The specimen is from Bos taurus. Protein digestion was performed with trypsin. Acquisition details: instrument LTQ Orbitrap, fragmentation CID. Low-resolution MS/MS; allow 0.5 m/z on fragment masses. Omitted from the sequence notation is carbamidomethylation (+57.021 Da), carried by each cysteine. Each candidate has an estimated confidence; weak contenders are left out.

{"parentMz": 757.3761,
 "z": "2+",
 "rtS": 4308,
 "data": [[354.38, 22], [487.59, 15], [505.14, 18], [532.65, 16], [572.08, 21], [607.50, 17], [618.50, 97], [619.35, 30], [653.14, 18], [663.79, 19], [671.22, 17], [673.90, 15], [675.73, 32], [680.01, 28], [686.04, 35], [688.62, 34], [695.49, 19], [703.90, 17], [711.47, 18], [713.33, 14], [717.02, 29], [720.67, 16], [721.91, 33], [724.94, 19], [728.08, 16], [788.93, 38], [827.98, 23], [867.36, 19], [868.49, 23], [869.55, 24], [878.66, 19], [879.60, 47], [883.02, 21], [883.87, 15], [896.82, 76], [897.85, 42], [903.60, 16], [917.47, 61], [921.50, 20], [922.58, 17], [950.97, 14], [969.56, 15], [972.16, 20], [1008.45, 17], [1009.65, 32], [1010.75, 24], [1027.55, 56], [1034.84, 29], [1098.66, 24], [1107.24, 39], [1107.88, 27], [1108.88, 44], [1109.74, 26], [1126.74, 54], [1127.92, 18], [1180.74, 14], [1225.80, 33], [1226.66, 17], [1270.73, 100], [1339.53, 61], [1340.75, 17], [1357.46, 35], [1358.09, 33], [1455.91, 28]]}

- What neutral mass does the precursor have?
  The value is 1512.738 Da, the product of (m/z − 1.00728) and 2.

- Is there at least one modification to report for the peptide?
  No modifications to list.

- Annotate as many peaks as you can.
  y5 at 487.59, y6 at 618.50, y9 at 921.50, y10 at 1008.45, y10++ at 505.14, y11 at 1107.88, y12 at 1270.73, y13 at 1357.46, b9 at 1027.55, b10 at 1126.74, b11 at 1225.80, b13 at 1339.53, y9-H2O at 903.60, b8-H2O at 878.66, b9-H2O at 1009.65, y6 isotope at 619.35, b9-H2O isotope at 1010.75, b10 isotope at 1127.92, b11 isotope at 1226.66

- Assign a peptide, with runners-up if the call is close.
  RSYVSSSEMVVGGR
Probability: 0.99

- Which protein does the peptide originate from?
  Glial fibrillary acidic protein (GFAP, Q28115), residues 12 to 25 (shared; other genes: 1).

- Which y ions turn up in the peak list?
  y5, y6, y9, y10, y11, y12 and y13.